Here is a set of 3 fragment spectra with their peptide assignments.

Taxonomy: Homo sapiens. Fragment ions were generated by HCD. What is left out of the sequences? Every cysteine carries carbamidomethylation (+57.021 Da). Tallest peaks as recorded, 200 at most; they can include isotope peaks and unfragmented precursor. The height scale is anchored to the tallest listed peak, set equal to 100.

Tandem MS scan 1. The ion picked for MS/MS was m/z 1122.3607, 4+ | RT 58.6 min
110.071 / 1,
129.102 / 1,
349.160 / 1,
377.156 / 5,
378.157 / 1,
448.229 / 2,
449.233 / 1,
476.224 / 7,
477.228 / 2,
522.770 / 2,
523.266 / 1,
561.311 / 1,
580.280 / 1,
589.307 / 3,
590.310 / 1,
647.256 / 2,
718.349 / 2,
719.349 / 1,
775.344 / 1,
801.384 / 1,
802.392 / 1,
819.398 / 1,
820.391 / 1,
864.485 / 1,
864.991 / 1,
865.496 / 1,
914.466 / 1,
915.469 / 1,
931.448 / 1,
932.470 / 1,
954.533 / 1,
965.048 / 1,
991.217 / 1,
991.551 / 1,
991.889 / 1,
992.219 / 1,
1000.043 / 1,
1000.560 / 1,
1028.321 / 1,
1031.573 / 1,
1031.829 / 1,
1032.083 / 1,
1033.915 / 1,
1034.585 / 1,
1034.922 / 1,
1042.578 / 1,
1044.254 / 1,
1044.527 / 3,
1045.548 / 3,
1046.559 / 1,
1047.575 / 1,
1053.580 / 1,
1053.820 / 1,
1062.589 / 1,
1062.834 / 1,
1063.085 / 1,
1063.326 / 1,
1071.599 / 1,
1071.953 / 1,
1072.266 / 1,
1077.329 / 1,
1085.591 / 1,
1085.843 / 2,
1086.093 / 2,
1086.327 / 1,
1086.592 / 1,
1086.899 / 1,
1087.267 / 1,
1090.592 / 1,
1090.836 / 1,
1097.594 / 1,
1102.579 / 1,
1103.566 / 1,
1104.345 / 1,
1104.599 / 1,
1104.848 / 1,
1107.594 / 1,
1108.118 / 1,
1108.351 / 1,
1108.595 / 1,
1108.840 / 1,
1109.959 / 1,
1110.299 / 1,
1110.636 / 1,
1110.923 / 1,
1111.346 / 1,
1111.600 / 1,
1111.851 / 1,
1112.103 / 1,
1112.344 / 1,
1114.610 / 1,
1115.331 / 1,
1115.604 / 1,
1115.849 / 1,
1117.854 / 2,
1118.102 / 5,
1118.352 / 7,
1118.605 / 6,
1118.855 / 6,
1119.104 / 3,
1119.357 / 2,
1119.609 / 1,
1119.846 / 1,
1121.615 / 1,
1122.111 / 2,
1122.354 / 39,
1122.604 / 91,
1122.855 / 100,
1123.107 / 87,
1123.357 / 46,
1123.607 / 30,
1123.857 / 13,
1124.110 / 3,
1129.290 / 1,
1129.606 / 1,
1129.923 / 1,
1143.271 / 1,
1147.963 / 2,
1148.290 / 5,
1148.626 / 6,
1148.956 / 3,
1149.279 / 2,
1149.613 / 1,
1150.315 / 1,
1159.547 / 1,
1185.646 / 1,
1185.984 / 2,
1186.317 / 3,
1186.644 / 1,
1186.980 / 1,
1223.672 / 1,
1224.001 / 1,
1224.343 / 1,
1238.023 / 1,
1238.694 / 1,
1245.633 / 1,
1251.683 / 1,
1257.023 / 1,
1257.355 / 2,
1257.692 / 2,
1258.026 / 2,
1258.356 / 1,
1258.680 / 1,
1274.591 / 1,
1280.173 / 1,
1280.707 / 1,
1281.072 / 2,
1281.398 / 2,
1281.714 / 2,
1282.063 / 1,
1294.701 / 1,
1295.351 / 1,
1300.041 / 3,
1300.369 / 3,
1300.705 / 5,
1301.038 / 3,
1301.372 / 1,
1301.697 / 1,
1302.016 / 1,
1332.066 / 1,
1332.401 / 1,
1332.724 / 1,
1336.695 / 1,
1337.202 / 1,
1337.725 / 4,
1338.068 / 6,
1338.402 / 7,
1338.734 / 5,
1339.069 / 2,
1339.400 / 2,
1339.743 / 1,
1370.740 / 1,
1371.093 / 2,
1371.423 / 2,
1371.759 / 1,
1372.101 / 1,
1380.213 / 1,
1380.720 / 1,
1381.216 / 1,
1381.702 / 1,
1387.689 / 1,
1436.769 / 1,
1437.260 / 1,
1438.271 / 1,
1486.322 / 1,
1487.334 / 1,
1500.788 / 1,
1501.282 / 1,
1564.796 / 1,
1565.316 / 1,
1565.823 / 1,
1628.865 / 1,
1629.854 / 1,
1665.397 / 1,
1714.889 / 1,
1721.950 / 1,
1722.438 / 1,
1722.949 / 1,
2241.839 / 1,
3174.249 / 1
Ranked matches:
* (pyro)-QQHVIETLIGKKQQISLATQMVRMILKIDDIRKPGESEE, probability 0.99
Molecular formula: C195H333N55O61S2
Protein: T-complex protein 1 subunit epsilon (CCT5, P48643)
Annotated peaks: immonium H = 110.071; a3 = 349.160; b3 = 377.156; b3 M+1 = 378.157; a4 = 448.229; a4 M+1 = 449.233; b4 = 476.224; b4 M+1 = 477.228; y9++ = 522.770; a5 = 561.311; y10++ = 580.280; b5 = 589.307; b5 M+1 = 590.310; y6 = 647.256; b6 = 718.349; b6 M+1 = 719.349; y7 = 775.344; b7-H2O = 801.384; b7-H2O M+1 = 802.392; b7 = 819.398; b15++ = 864.485; b8-H2O = 914.466; b8-H2O M+1 = 915.469; y8 = 931.448; b8 = 932.470; b26+++ = 991.217; b18-NH3++ = 991.551; y36++++ = 1028.321; b27+++ = 1033.915; y9 = 1044.527; b9 = 1045.548; b9 M+1 = 1046.559; y37++++ = 1062.589; y37++++ M+1 = 1062.834; y37++++ M+2 = 1063.085; b28+++ = 1071.599; b10 = 1102.579; b29+++ = 1109.959; b29+++ M+1 = 1110.299; b29+++ M+2 = 1110.636; b20++ = 1114.610; precursor-H2O++++ = 1117.854; precursor-NH3++++ = 1118.102; precursor-NH3++++ M+1 = 1118.352; precursor-NH3++++ M+2 = 1118.605; precursor-NH3++++ M+3 = 1118.855; precursor++++ = 1122.354; precursor++++ M+1 = 1122.604; precursor++++ M+2 = 1122.855; precursor++++ M+3 = 1123.107; y30+++ = 1147.963; y30+++ M+1 = 1148.290; y30+++ M+2 = 1148.626; y30+++ M+3 = 1148.956; y10 = 1159.547; y31+++ = 1185.646; y31+++ M+1 = 1185.984; y31+++ M+2 = 1186.317; y31+++ M+3 = 1186.644; b32+++ = 1238.023; y33+++ = 1257.023; y33+++ M+1 = 1257.355; y33+++ M+2 = 1257.692; y33+++ M+3 = 1258.026; y11 = 1274.591; y22++ = 1280.173; b33+++ = 1280.707; y34+++ = 1300.041; y34+++ M+1 = 1300.369; y34+++ M+2 = 1300.705; y34+++ M+3 = 1301.038; b35+++ = 1332.066; b35+++ M+1 = 1332.401; y23++ = 1336.695; y23++ M+1 = 1337.202; y35+++ = 1337.725; y35+++ M+1 = 1338.068; y35+++ M+2 = 1338.402; y35+++ M+3 = 1338.734; y36+++ = 1370.740; y24++ = 1380.213; y24++ M+1 = 1380.720; y24++ M+2 = 1381.216; y12 = 1387.689; y25++ = 1436.769; y25++ M+1 = 1437.260; b26++ = 1486.322; y26++ = 1500.788; y26++ M+1 = 1501.282; y27++ = 1564.796; y14 = 1628.865; b30++ = 1721.950; b30++ M+1 = 1722.438; b30++ M+2 = 1722.949

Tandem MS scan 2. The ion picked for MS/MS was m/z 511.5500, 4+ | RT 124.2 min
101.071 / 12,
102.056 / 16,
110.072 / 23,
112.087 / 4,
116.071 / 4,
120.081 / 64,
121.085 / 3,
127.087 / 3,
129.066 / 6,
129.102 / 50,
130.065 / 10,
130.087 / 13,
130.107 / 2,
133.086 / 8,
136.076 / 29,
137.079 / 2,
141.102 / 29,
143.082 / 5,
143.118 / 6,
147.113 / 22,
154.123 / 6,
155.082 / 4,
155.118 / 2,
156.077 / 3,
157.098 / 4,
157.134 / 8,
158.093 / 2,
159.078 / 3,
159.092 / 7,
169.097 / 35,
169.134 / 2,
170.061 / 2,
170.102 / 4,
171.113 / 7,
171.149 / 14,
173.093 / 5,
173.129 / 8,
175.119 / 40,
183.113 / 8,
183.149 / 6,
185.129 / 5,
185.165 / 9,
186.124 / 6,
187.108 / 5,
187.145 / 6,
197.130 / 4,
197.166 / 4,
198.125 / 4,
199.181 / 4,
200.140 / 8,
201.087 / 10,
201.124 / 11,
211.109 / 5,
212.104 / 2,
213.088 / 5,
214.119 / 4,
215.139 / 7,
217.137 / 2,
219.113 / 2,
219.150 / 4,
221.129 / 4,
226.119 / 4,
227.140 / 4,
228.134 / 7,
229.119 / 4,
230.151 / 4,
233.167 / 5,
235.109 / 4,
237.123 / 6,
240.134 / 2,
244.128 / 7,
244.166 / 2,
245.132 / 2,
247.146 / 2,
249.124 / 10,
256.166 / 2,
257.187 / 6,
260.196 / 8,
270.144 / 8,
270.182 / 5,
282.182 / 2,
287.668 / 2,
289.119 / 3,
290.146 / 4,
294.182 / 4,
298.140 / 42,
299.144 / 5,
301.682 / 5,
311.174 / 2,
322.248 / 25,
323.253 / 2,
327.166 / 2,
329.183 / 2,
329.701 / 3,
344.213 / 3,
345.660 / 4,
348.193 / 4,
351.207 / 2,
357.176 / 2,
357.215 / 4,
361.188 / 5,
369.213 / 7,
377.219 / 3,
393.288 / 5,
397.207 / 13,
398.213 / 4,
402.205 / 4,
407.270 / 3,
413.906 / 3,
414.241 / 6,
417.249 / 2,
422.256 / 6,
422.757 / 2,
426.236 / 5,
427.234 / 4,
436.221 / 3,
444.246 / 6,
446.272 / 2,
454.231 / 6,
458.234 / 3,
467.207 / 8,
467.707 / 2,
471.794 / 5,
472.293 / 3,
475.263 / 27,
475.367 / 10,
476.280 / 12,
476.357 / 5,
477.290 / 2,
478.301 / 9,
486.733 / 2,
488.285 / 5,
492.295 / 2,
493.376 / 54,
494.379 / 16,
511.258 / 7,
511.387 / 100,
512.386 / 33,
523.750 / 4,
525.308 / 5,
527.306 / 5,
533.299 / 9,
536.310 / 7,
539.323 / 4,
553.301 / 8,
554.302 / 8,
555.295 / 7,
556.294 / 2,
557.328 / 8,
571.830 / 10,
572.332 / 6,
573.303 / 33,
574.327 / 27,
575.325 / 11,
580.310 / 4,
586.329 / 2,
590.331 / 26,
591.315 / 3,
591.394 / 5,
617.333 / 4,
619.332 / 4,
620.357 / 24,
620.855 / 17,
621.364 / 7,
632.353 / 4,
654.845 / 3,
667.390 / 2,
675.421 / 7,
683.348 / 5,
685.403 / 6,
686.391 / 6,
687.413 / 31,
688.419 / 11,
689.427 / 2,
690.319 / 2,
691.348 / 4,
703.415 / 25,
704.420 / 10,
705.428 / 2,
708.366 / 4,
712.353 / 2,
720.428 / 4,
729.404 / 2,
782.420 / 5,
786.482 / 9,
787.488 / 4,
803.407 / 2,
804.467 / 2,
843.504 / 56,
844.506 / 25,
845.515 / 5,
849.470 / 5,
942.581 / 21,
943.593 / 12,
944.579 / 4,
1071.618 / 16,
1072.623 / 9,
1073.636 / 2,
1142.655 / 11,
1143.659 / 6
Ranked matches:
* KTFVNITPAEVGVLVGKDR, probability 0.90
Molecular formula: C92H155N25O27
Protein: Profilin-1 (PFN1, P07737)
Annotated peaks: immonium E = 102.056; immonium R-NH3 = 112.087; immonium F = 120.081; immonium F M+1 = 121.085; y1-NH3 = 158.093; y4+++ = 159.092; y1 = 175.119; b2 = 230.151; int VGV = 256.166; int TPA = 270.144; int GVL = 270.182; y5++ = 287.668; y2 = 290.146; int PAE = 298.140; int PAE M+1 = 299.144; int NIT-H2O = 311.174; int NIT = 329.183; y6++ = 344.213; int TFV = 348.193; int AEVG = 357.176; int FVN = 361.188; b3 = 377.219; int PAEV = 397.207; int PAEV M+1 = 398.213; y12+++ = 413.906; y8++ = 422.256; y8++ M+1 = 422.757; int NITP = 426.236; int PAEVG = 454.231; y4-NH3 = 458.234; y9++ = 471.794; y9++ M+1 = 472.293; y4 = 475.263; y10-H2O++ = 527.306; y10++ = 536.310; int PAEVGV = 553.301; y11++ = 571.830; y11++ M+1 = 572.332; b5-NH3 = 573.303; y5 = 574.327; y5 M+1 = 575.325; b5 = 590.331; y12++ = 620.357; y12++ M+1 = 620.855; a6 = 675.421; b6-H2O = 685.403; b6-NH3 = 686.391; y6 = 687.413; y6 M+1 = 688.419; y6 M+2 = 689.427; b6 = 703.415; b6 M+1 = 704.420; b6 M+2 = 705.428; y7 = 786.482; y7 M+1 = 787.488; b7 = 804.467; y8 = 843.504; y8 M+1 = 844.506; y8 M+2 = 845.515; y9 = 942.581; y10 = 1071.618; y10 M+1 = 1072.623; y11 = 1142.655; y11 M+1 = 1143.659

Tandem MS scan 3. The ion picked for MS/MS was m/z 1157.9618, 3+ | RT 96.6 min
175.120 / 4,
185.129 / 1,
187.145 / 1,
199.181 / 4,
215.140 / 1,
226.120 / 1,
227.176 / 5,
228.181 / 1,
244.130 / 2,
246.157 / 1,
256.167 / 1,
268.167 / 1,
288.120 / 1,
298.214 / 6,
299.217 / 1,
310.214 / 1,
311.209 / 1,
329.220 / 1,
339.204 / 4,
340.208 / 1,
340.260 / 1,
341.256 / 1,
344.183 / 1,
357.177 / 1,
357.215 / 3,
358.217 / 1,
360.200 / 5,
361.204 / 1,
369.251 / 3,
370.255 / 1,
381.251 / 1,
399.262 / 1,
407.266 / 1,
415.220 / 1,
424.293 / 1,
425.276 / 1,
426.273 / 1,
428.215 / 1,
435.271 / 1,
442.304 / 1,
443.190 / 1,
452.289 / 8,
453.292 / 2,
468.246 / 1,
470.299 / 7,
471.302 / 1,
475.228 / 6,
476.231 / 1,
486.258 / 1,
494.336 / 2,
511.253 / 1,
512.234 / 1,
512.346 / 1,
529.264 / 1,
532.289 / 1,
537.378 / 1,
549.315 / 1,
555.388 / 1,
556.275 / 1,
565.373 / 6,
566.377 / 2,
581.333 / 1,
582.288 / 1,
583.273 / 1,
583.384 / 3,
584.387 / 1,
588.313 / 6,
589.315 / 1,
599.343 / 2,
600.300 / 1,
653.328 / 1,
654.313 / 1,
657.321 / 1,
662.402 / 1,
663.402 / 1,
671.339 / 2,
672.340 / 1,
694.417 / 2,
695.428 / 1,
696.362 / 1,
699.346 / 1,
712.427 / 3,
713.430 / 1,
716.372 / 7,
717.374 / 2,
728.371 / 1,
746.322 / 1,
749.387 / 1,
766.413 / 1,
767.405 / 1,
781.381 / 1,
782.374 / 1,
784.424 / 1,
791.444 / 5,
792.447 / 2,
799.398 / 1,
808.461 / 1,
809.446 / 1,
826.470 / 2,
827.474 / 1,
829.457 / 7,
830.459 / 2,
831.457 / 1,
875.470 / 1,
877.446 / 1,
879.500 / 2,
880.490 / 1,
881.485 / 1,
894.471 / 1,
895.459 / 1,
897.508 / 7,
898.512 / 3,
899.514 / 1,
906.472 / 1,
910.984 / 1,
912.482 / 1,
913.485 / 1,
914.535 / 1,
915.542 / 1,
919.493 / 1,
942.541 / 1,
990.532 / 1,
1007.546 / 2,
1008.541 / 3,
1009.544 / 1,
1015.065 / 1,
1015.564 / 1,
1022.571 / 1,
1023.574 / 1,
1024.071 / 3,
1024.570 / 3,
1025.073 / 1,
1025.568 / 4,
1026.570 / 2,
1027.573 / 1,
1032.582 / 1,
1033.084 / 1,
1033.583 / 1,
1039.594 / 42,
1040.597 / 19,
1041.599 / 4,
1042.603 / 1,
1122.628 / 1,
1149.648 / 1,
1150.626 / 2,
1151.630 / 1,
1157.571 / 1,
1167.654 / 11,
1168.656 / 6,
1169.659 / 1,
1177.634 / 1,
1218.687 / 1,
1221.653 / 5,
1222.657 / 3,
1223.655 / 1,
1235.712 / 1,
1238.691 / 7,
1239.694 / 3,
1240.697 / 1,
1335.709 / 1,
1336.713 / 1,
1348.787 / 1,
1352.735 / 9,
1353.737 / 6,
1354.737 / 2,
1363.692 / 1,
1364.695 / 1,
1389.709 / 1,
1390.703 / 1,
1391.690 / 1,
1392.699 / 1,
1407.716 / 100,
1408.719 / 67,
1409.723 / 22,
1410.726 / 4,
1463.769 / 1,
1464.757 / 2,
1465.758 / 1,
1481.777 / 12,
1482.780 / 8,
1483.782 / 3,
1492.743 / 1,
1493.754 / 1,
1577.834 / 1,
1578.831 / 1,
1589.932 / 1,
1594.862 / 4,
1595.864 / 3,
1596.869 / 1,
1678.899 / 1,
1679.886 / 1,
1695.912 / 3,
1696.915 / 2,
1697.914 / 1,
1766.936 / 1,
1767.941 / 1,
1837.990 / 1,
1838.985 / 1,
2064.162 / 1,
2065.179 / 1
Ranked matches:
* YFKTIEDLRNKIIAATIENAQPILQIDNAR, probability 0.90
Molecular formula: C155H255N43O47
Protein: Keratin, type I cytoskeletal 16 (KRT16, P08779)
Annotated peaks: y1 = 175.120; int IA = 185.129; int TI-CO = 187.145; int II-CO = 199.181; int TI = 215.140; int QP = 226.120; int II = 227.176; int II M+1 = 228.181; int AAT = 244.130; y2 = 246.157; int IAA = 256.167; int IIA = 298.214; int IIA M+1 = 299.217; int QPI = 339.204; int QPI M+1 = 340.208; int TIE = 344.183; int IEN = 357.177; int IAAT = 357.215; int IAAT M+1 = 358.217; y3 = 360.200; y3 M+1 = 361.204; int IIAA = 369.251; int IIAA M+1 = 370.255; int ATIE = 415.220; int IENA = 428.215; int ENAQ = 443.190; int QPIL = 452.289; int QPIL M+1 = 453.292; y4 = 475.228; y4 M+1 = 476.231; int PILQI = 565.373; int PILQI M+1 = 566.377; y5 = 588.313; y5 M+1 = 589.315; y6-NH3 = 699.346; y6 = 716.372; y6 M+1 = 717.374; y7 = 829.457; y7 M+1 = 830.459; y7 M+2 = 831.457; y16-NH3++ = 875.470; b15-NH3++ = 880.490; y17-NH3++ = 910.984; y17++ = 919.493; y8 = 942.541; y9-NH3 = 1022.571; y19-H2O++ = 1023.574; y19-NH3++ = 1024.071; y19-NH3++ M+1 = 1024.570; y19-NH3++ M+2 = 1025.073; y19++ = 1032.582; y19++ M+1 = 1033.084; y19++ M+2 = 1033.583; y9 = 1039.594; y9 M+1 = 1040.597; y9 M+2 = 1041.599; y9 M+3 = 1042.603; y10-H2O = 1149.648; y10-NH3 = 1150.626; y10-NH3 M+1 = 1151.630; y10 = 1167.654; y10 M+1 = 1168.656; y10 M+2 = 1169.659; y11 = 1238.691; y11 M+1 = 1239.694; y11 M+2 = 1240.697; y12-NH3 = 1335.709; y12-NH3 M+1 = 1336.713; y12 = 1352.735; y12 M+1 = 1353.737; y12 M+2 = 1354.737; y13-H2O = 1463.769; y13-NH3 = 1464.757; y13-NH3 M+1 = 1465.758; y13 = 1481.777; y13 M+1 = 1482.780; y13 M+2 = 1483.782; y14-NH3 = 1577.834; y14-NH3 M+1 = 1578.831; y14 = 1594.862; y14 M+1 = 1595.864; y14 M+2 = 1596.869; y15 = 1695.912; y15 M+1 = 1696.915; y15 M+2 = 1697.914; y16 = 1766.936; y16 M+1 = 1767.941; y17 = 1837.990; y17 M+1 = 1838.985; y19 = 2064.162; y19 M+1 = 2065.179